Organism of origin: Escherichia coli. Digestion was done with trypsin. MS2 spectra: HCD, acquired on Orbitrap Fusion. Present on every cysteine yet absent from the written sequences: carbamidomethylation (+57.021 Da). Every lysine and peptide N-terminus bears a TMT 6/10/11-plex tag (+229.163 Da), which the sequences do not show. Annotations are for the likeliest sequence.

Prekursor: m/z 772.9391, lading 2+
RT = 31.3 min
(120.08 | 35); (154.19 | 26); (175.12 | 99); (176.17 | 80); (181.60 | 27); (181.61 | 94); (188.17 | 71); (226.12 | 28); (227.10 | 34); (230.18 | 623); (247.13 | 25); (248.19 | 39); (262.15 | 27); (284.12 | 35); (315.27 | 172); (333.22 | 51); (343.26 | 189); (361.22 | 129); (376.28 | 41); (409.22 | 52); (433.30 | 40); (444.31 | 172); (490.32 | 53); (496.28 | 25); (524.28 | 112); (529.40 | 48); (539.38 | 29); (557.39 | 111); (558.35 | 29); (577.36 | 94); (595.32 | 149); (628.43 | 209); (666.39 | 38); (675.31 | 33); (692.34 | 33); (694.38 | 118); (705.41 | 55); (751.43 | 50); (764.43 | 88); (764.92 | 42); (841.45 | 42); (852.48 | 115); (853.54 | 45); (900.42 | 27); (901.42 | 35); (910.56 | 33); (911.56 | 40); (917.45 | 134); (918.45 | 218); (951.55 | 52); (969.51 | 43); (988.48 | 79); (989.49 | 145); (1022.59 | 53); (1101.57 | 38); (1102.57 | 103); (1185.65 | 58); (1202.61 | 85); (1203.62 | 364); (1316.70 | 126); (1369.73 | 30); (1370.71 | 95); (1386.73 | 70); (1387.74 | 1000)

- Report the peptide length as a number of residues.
  Residues: 12.

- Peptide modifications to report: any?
  No, nothing to report.

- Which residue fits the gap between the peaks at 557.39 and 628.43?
  A gap of 71.04 fits alanine (A), residue mass 71.04.

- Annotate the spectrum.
  175.12 is y1 +R | 262.15 is y2 +S | 409.22 is y3 +F | 692.34 is y6 +GPE | 917.45 is y8 +PQ | 988.48 is y9 +A | 1101.57 is y10 +I | 1202.61 is y11 +T | 444.31 is b2 +IT | 557.39 is b3 +I | 628.43 is b4 +A | 853.54 is b6 +PQ | 910.56 is b7 +G | 675.31 is y6-NH3 | 900.42 is y8-NH3 | 539.38 is b3-H2O | 529.40 is a3 | 284.12 is int. GPE | 120.08 is immonium F

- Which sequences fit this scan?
  ITIAPQGPEFSR (0.99)

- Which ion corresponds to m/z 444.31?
  The peak at m/z 444.31 belongs to b2, i.e. the first 2 residues (IT), charge 1+.

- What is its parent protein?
  Oxidoreductase YdhF (ydhF, P76187), residues 5 to 16.